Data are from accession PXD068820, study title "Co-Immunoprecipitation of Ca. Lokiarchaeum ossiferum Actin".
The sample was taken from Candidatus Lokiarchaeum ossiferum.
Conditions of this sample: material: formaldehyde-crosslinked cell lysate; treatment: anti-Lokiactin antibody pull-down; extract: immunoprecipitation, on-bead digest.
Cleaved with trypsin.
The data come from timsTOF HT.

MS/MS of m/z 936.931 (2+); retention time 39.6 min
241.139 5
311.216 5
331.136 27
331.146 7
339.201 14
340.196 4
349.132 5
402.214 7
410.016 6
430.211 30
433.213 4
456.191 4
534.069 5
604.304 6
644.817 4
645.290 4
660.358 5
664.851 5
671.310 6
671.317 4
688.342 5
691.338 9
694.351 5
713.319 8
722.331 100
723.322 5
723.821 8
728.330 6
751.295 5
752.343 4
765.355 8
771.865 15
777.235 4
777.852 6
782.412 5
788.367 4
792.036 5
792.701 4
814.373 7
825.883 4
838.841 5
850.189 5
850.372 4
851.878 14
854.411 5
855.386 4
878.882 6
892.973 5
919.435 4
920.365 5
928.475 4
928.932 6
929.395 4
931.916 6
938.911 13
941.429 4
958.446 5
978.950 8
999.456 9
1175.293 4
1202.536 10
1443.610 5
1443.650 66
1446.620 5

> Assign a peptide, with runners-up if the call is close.
  VAC[Carbamidomethyl]VPGSGFGSYSNDSLR [0.99]

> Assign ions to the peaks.
722.331 is y14++, 1443.650 is y14+, 430.211 is b4+, 771.865 is y15++, 851.878 is y16++, 1202.536 is y11+, 691.338 is y6+, 713.319 is y14-H2O++, 402.214 is a4+, 331.146 is b3+, 604.304 is y5+, 728.330 is b8+, 878.882 is y17-NH3++, 854.411 is y7+, 941.429 is y8+, 671.317 is b7+, 645.290 is y12++

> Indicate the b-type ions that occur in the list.
b3, b4, b7 and b8.

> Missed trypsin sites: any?
No.